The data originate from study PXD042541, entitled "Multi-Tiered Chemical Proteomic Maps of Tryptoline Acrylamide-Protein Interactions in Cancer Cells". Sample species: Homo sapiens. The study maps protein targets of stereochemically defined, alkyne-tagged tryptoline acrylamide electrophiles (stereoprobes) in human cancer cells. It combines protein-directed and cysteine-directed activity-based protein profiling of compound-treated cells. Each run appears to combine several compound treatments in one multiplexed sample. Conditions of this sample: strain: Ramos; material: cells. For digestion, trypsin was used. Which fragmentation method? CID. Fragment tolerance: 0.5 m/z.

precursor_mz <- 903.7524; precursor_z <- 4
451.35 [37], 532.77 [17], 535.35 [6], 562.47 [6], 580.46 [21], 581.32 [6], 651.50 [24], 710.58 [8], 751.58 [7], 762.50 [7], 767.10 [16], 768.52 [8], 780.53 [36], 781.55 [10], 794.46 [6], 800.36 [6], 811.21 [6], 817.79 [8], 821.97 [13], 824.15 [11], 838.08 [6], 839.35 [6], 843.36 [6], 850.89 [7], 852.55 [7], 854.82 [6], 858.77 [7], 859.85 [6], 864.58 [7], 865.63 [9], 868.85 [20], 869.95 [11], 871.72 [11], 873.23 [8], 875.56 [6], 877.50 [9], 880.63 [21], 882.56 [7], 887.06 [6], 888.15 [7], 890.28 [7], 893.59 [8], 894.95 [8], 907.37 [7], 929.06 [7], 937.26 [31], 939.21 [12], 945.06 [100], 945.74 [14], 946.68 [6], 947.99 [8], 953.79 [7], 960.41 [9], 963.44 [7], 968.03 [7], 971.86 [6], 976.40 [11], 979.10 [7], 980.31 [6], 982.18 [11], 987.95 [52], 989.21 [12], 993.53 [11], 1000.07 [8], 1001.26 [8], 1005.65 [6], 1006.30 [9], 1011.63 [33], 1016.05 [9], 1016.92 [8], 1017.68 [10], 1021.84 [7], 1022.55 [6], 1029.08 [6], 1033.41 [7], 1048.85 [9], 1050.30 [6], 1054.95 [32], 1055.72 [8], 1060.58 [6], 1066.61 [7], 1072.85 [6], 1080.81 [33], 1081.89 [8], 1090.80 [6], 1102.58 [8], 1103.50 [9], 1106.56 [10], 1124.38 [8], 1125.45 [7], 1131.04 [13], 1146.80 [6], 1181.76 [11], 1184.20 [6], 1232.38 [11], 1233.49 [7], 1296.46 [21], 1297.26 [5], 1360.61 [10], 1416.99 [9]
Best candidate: [TMTpro]-MVPK[TMTpro]PEEINLLTGESDTQQIEAEK[TMTpro]
Confidence in the match: 99%
Elemental formula: C139[13C]21H266N32[15N]6O52S | Matched intensity: 35% | Organism: Homo sapiens | Order taken from the database: M1-V2, P3-I8
Assigned peaks: y1 = 451.35 | y2 = 580.46 | y3 = 651.50 | y4 = 780.53 | y5 = 893.59 | b2 = 535.35 | b8^2 = 767.10 | b9^2 = 824.15 | b10^2 = 880.63 | b11^2 = 937.26 | b12^2 = 987.95 | b13^2 = 1016.05 | b14^2 = 1080.81 | b15^2 = 1124.38 | b16^2 = 1181.76 | b17^2 = 1232.38 | b18^2 = 1296.46 | b19^2 = 1360.61 | b20^2 = 1416.99 | y2-H2O = 562.47 | y4-H2O = 762.50 | y5-H2O = 875.56 | y2 isotope = 581.32 | y4 isotope = 781.55